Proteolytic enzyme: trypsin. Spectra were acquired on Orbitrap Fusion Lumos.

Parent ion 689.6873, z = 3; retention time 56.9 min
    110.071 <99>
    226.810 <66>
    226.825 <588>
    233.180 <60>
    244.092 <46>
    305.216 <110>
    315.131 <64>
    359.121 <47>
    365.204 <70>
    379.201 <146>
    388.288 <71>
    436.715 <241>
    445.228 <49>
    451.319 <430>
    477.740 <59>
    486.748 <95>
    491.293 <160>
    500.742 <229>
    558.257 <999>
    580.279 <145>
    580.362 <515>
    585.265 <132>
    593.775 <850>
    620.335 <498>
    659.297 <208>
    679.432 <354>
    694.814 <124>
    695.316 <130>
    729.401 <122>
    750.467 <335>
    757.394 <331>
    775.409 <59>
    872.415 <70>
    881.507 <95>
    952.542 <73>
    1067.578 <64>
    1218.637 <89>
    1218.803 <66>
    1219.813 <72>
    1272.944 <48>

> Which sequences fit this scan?
[TMTpro]-WEHN[Deamidated]QDAMAVEK[TMTpro]
Est. probability: 0.99

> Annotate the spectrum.
ion	m/z
Imm-H	110.071
int N[Deamidated]Q	244.092
intact tag	305.216
int QDA	315.131
int N[Deamidated]QD	359.121
b3^2	379.201
b4^2	436.715
y1	451.319
b1	491.293
b5^2	500.742
b6^2	558.257
y2	580.362
b7-17^2	585.265
b7^2	593.775
b2	620.335
b8^2	659.297
y3	679.432
b9^2	694.814
b9^2 iso1	695.316
a3	729.401
y4	750.467
b3	757.394
b4	872.415
y5	881.507
y6	952.542
y7	1067.578

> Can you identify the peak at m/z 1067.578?
Identity of m/z 1067.578: y7 - the last 7 residues (DAMAVEK), charge 1+.